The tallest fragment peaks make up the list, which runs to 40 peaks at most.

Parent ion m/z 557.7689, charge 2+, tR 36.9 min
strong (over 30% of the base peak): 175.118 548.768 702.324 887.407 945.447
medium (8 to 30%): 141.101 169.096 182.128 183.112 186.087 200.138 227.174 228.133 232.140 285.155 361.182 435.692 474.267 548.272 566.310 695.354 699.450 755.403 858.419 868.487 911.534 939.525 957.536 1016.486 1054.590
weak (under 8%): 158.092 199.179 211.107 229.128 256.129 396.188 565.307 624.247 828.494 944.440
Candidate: QVGQC[Nethylmaleimide]LEGR
Confidence: 0.99
Modified residues: N-ethylmaleimide on C5 | Chemical formula: C45H75N15O16S | Precursor error: -0.4 ppm | Matched intensity: 58% | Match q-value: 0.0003 | Measured neutral mass: 1113.523 Da | Residues whose order the peaks leave open: Q1-V2
Ion assignments:
| m/z | ion |
|---|---|
| 548.768 | parent-H2O++ |
| 887.407 | y7+ |
| 702.324 | y5+ |
| 175.118 | y1+ |
| 200.138 | a2+ |
| 232.140 | y2+ |
| 361.182 | y3+ |
| 474.267 | y4+ |
| 435.692 | y7-NH3++ |
| 285.155 | b3+ |
| 186.087 | internal-GQ |
| 228.133 | b2+ |
| 624.247 | b5-NH3+ |
| 396.188 | b4-NH3+ |
| 158.092 | y1-NH3+ |
| 211.107 | b2-NH3+ |
Likely interfering peptide: REELVQLAR, charge 2, m/z 557.32; its peaks: y6+ 699.450, b6+ 755.403, y7+ 828.494, b7+ 868.487, b8+ 939.525, y8+ 957.536

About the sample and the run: Species in the dataset: Yarrowia lipolytica and Rhodotorula toruloides. Sample conditions: strain: IFO0880; material: cells; method: label-free data-dependent acquisition, Orbitrap Fusion Lumos. Proteins were subjected to digestion with trypsin. Fragmented by HCD.